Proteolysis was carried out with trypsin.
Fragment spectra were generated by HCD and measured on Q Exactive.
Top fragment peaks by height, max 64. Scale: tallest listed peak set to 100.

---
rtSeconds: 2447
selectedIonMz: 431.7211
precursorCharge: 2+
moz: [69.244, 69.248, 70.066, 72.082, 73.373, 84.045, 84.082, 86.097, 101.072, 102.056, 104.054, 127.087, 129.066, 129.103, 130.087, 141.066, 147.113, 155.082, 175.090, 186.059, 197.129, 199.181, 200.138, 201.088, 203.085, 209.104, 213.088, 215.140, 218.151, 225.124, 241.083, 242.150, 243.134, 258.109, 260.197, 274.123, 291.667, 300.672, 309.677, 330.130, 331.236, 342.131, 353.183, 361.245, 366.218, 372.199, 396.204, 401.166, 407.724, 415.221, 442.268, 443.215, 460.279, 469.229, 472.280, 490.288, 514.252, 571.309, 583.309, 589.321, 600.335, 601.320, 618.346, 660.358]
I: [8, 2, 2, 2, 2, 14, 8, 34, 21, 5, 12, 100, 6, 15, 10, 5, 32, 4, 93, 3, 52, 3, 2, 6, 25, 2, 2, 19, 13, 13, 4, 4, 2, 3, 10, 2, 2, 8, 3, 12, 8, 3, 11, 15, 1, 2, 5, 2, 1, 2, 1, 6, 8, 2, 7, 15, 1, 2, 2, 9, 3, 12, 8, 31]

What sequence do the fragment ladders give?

The 2+ precursor ion, m/z 431.7211, has neutral mass 861.428 Da.

y fragments, read from the C-terminus, starting with one water and one proton (19.018):
y1 147.113: +128.095 = K
y2 218.151: +71.038 = A
y3 331.236: +113.085 = L/I
y4 460.279: +129.043 = E
y5 589.321: +129.042 = E
y6 660.358: +71.037 = A
Remainder from the last y ion to MH+: 202.08 = maybe A + M, or D + S, or T + T; order not shown

b series, reading in from the N-terminus, initial value a proton (1.007):
b2 203.085: +202.078 = maybe A + M, or D + S, or T + T; order not shown
b3 274.123: +71.038 = A

So far the sequence reads (202.078 Da)AEELAK, with masses in place of the unread parts. Mass does not tell L from I, so L stands for either.

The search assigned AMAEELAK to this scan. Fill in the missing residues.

The gap of 202.078 is AM, calculated 202.078.
Whole peptide: calculated 861.427 Da, measured 861.428.

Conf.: 0.99
Identified fragments: {"147.113": "y1", "218.151": "y2", "331.236": "y3", "460.279": "y4", "589.321": "y5", "660.358": "y6", "396.204": "y7^2+", "203.085": "b2", "274.123": "b3", "129.103": "y1-H2O", "130.087": "y1-NH3", "200.138": "y2-H2O", "442.268": "y4-H2O", "571.309": "y5-H2O", "175.090": "a2", "330.130": "int(AEE)", "443.215": "int(AEEL)", "84.045": "Imm-E-H2O", "84.082": "Imm-K-NH3", "86.097": "Imm-L/I", "102.056": "Imm-E", "104.054": "Imm-M"}